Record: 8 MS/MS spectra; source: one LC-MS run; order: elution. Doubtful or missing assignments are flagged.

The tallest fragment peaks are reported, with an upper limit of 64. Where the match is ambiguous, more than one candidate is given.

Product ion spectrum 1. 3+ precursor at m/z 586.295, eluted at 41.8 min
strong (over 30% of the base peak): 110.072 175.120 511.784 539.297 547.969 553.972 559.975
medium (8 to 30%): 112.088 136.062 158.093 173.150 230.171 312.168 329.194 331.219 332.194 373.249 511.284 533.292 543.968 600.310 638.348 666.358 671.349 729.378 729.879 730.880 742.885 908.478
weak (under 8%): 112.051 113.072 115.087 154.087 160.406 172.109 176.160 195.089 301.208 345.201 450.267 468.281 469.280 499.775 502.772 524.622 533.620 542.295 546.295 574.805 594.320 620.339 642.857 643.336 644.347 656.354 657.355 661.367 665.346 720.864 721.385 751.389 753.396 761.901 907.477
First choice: (+229.16)-THT(+79.97)SPPRAPSSPGR
ID confidence: 55%
Runners-up: (+229.16)-THTS(+79.97)PPRAPSSPGR [40%]
These differ only in where the modification sits.
From protein: Hepatic and glial cell adhesion molecule (Hepacam, Q640R3)
Residues: 376-389
Organism: Mus musculus
Ion assignments under the best match: 110.072 is immonium H, 112.088 is immonium R-NH3, 158.093 is y1-NH3, 175.120 is y1, 230.171 is whole tag, 312.168 is y3-NH3, 329.194 is y3, 331.219 is b1, 450.267 is b2-H2O, 468.281 is b2, 502.772 is y10-NH3^2, 511.284 is y10^2, 600.310 is y6, 638.348 is b4-H3PO4, 671.349 is y7, 907.477 is y9-NH3

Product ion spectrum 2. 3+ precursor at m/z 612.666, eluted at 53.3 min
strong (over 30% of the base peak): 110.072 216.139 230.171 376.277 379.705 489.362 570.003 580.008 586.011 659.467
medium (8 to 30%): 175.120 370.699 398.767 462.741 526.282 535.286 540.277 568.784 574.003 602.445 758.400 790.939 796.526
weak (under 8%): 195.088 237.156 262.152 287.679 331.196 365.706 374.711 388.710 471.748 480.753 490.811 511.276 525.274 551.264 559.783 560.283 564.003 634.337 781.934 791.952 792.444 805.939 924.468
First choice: (+229.16)-SRESS(+79.97)PSHGLLK(+229.16)
ID confidence: 80%
Runners-up: (+229.16)-SRES(+79.97)SPSHGLLK(+229.16) [10%]; (+229.16)-S(+79.97)RESSPSHGLLK(+229.16) [5%]
These differ only in where the modification sits.
From protein: Deubiquitinating protein VCPIP1 (Vcpip1, Q8CDG3)
Residues: 993-1004
Organism: Mus musculus
Ion assignments under the best match: 110.072 is immonium H, 195.088 is HG internal, 230.171 is whole tag, 237.156 is b2^2, 376.277 is y1, 379.705 is b5-H3PO4^2, 398.767 is y5^2, 471.748 is b7-H3PO4^2, 489.362 is y2, 490.811 is y7^2, 540.277 is b8-H3PO4^2, 568.784 is b9-H3PO4^2, 580.008 is prec-H3PO4^3, 602.445 is y3, 659.467 is y4, 758.400 is b5-H3PO4, 796.526 is y5

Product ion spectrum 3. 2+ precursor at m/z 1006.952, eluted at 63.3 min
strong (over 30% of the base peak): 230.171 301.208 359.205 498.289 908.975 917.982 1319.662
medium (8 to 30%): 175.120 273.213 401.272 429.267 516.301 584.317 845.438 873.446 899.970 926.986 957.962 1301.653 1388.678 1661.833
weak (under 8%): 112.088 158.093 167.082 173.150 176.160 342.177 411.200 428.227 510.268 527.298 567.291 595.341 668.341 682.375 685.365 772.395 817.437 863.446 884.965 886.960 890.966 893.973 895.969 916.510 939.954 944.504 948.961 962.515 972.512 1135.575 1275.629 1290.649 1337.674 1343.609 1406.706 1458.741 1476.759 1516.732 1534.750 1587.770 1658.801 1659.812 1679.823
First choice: (+229.16)-AQS(+79.97)PSYVTSTGVS(+79.97)PSR
ID confidence: 85%
Runners-up: (+229.16)-AQSPS(+79.97)YVTSTGVS(+79.97)PSR [10%]
These differ only in where the modification sits.
PTMs: a TMT 6/10/11-plex tag on the N-terminus, phosphorylation on S3 and phosphorylation on S13
From protein: Plakophilin-4 (Pkp4, Q68FH0)
Residues: 218-233
Organism: Mus musculus
Order not fixed by the main ion series: S3-S13, P14-S15
Ion assignments under the best match: 112.088 is immonium R-NH3, 158.093 is y1-NH3, 175.120 is y1, 230.171 is whole tag, 273.213 is a1, 301.208 is b1, 342.177 is y3-NH3, 359.205 is y3, 401.272 is a2, 428.227 is y4-H3PO4, 429.267 is b2, 498.289 is b3-H3PO4, 527.298 is y5-H3PO4, 584.317 is y6-H3PO4, 595.341 is b4-H3PO4, 682.375 is b5-H3PO4, 685.365 is y7-H3PO4, 772.395 is y8-H3PO4, 845.438 is b6-H3PO4, 873.446 is y9-H3PO4, 944.504 is b7-H3PO4, 957.962 is prec-H3PO4^2, 972.512 is y10-H3PO4, 1135.575 is y11-H3PO4, 1290.649 is b11-H3PO4, 1319.662 is y13-H3PO4

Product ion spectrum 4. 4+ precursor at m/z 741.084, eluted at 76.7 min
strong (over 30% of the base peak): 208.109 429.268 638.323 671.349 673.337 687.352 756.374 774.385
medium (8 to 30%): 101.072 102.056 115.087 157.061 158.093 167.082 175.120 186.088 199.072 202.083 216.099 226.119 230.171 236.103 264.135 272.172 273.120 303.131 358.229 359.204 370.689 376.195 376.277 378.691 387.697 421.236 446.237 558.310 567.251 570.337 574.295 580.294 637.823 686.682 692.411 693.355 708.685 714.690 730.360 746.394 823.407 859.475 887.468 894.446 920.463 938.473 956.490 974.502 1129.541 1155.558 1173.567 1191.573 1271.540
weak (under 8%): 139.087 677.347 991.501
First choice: (+229.16)-QAEDTISNASSQLSS(+79.97)PPTS(+79.97)PQSSPR
ID confidence: 60%
Runners-up: (+229.16)-QAEDTISNASSQLS(+79.97)SPPTS(+79.97)PQSSPR [15%]; (+229.16)-QAEDTISNASS(+79.97)QLSSPPTS(+79.97)PQSSPR [10%]; (+229.16)-QAEDTISNAS(+79.97)SQLSSPPTS(+79.97)PQSSPR [10%]
These differ only in where the modification sits.
From protein: Rap guanine nucleotide exchange factor 2 (Rapgef2, Q8CHG7)
Residues: 1101-1125
Organism: Mus musculus
Ion assignments under the best match: 101.072 is immonium Q, 102.056 is immonium E, 158.093 is y1-NH3, 175.120 is y1, 186.088 is NA internal, 202.083 is SN internal, 216.099 is SQ internal, 226.119 is PQ internal, 230.171 is whole tag, 272.172 is y2, 273.120 is SNA internal, 303.131 is SSQ internal, 358.229 is b1, 359.204 is y3, 370.689 is y7-H3PO4^2, 429.268 is b2, 446.237 is y4, 558.310 is b3, 567.251 is y10^2, 574.295 is y5, 671.349 is y6, 673.337 is b4, 746.394 is a5, 756.374 is b5-H2O, 774.385 is b5, 859.475 is a6, 887.468 is b6, 938.473 is y9-H3PO4, 956.490 is b7-H2O, 974.502 is b7

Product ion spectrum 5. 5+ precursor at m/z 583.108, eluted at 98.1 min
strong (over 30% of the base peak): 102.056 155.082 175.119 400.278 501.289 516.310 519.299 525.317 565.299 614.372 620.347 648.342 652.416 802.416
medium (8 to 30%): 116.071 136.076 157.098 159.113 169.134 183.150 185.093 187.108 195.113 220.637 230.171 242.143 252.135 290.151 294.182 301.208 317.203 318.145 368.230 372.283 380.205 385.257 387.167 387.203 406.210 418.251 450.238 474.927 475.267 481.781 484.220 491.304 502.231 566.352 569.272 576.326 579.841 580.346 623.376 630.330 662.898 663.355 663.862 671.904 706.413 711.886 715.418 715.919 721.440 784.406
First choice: (+229.16)-STTEPGPPGYSVSPPVPGRS(+79.97)PGLPIR
ID confidence: 99%
PTMs: a TMT 6/10/11-plex tag on the N-terminus and phosphorylation on S20
From protein: Hepatic and glial cell adhesion molecule (Hepacam, Q640R3)
Residues: 333-358
Organism: Mus musculus
Order not fixed by the main ion series: P5-G6, P7-S13, P15-V16, P17-S20, P21-L23, P24-I25
Ion assignments: 102.056 is immonium E, 136.076 is immonium Y, 155.082 is PG internal, 157.098 is SP-CO internal, 159.113 is SV-CO internal, 175.119 is y1, 185.093 is SP internal, 187.108 is SV internal, 195.113 is PP internal, 230.171 is whole tag, 252.135 is PGP internal, 294.182 is PPV internal, 317.203 is b1, 318.145 is PGY internal, 368.230 is y3-NH3, 385.257 is y3, 406.210 is PGPPG internal, 418.251 is b2, 474.927 is y13^3, 491.304 is a3, 501.289 is b3-H2O, 502.231 is PPGYS internal, 516.310 is y10-H3PO4^2, 519.299 is b3, 565.299 is y10^2, 569.272 is PGPPGY internal, 614.372 is y12-H3PO4^2, 620.347 is a4, 630.330 is b4-H2O, 648.342 is b4, 652.416 is y6, 662.898 is y13-H3PO4^2, 663.355 is y12^2, 663.862 is y12^2+i, 706.413 is y14-H3PO4^2, 711.886 is y13^2, 721.440 is y7-H3PO4, 784.406 is b6-H2O, 802.416 is b6

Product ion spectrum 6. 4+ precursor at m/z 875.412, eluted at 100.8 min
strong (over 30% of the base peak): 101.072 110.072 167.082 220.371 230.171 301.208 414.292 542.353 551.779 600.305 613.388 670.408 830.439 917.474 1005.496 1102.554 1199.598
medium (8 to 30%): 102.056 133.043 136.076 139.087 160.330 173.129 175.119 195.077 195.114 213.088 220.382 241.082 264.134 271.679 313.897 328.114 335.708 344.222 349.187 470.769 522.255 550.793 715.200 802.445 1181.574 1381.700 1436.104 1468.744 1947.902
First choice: (+229.16)-AIQAGC(+57.02)SQEEDSVSLQSLS(+79.97)PPPSTGSLSNSR
ID confidence: 75%
Runners-up: (+229.16)-AIQAGC(+57.02)SQEEDSVSLQS(+79.97)LSPPPSTGSLSNSR [10%]; none of these [15%]
These differ only in where the modification sits.
From protein: Disks large-associated protein 4 (Dlgap4, B1AZP2)
Residues: 516-546
Organism: Mus musculus
Ion assignments under the best match: 101.072 is immonium Q, 102.056 is immonium E, 133.043 is immonium C(cam), 175.119 is y1, 195.114 is PP internal, 230.171 is whole tag, 301.208 is b1, 414.292 is b2, 542.353 is b3, 551.779 is y11^2, 600.305 is y12^2, 613.388 is b4, 670.408 is b5, 802.445 is a6, 830.439 is b6, 917.474 is b7, 1005.496 is y10, 1102.554 is y11, 1199.598 is y12, 1381.700 is y14-H3PO4, 1468.744 is y15-H3PO4

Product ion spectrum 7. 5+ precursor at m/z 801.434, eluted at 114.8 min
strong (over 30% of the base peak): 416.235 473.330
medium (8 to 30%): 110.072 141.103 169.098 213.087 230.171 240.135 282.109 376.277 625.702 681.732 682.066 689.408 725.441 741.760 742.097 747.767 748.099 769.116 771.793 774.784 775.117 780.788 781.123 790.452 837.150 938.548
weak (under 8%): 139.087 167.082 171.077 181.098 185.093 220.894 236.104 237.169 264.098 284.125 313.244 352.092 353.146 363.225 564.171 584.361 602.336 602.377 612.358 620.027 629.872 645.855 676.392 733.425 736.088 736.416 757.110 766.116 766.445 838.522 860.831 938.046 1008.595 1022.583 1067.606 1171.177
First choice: (+229.16)-ADPVLLNNHSNLK(+229.16)PAPTVPAAPSS(+79.97)PDATSEPK(+229.16)
ID confidence: 65%
Runners-up: (+229.16)-ADPVLLNNHSNLK(+229.16)PAPTVPAAPS(+79.97)SPDATSEPK(+229.16) [15%]; (+229.16)-ADPVLLNNHSNLK(+229.16)PAPT(+79.97)VPAAPSSPDATSEPK(+229.16) [10%]
These differ only in where the modification sits.
From protein: Cell cycle exit and neuronal differentiation protein 1 (Cend1, Q9JKC6)
Residues: 67-98
Organism: Mus musculus
Ion assignments under the best match: 110.072 is immonium H, 141.103 is PA-CO internal, 167.082 is PS-H2O internal, 169.098 is PA internal, 185.093 is PS internal, 213.087 is DP internal, 230.171 is whole tag, 237.169 is y2^2, 240.135 is PAA internal, 284.125 is PDA internal, 352.092 is PSS(+79.97) internal, 376.277 is y1, 416.235 is b2, 473.330 is y2, 564.171 is PSS(+79.97)PD internal, 584.361 is y3-H2O, 602.336 is b9^2, 602.377 is y3, 612.358 is b4, 625.702 is b13^3, 645.855 is b10^2, 681.732 is b15^3, 682.066 is b15^3+i, 689.408 is y4, 725.441 is b5, 747.767 is b17^3, 748.099 is b17^3+i, 780.788 is b18^3, 781.123 is b18^3+i, 790.452 is y5, 838.522 is b6, 938.046 is b13^2, 938.548 is b13^2+i

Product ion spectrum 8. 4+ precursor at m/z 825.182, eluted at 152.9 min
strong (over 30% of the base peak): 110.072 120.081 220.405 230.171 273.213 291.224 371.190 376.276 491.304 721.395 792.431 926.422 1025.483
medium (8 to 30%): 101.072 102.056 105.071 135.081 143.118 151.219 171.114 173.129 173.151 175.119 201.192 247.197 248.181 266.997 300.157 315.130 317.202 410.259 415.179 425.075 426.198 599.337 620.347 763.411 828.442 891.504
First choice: (+229.16)-SNS(+79.97)VTAGVQADLELEGLAGLATVATEDK(+229.16)
ID confidence: 60%
Runners-up: (+229.16)-SNSVT(+79.97)AGVQADLELEGLAGLATVATEDK(+229.16) [25%]; none of these [15%]
These differ only in where the modification sits.
From protein: Disks large-associated protein 3 (Dlgap3, Q6PFD5)
Residues: 672-699
Organism: Mus musculus
Ion assignments under the best match: 101.072 is immonium Q, 102.056 is immonium E, 143.118 is GL-CO internal, 171.114 is GL internal, 230.171 is whole tag, 300.157 is ADL internal, 315.130 is QAD internal, 317.202 is b1, 371.190 is EGLA internal, 376.276 is y1, 491.304 is y2, 599.337 is b4-H3PO4, 620.347 is y3, 721.395 is y4, 792.431 is y5, 828.442 is b7-H3PO4, 891.504 is y6, 926.422 is b7, 1025.483 is b8

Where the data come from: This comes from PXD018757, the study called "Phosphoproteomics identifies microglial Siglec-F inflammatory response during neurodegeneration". The sample was obtained from Mus musculus. Sample conditions: method: TMT labelled, phosphopeptide enrichment, LC-MS/MS. The proteins were cleaved with trypsin. Fragmentation type: HCD.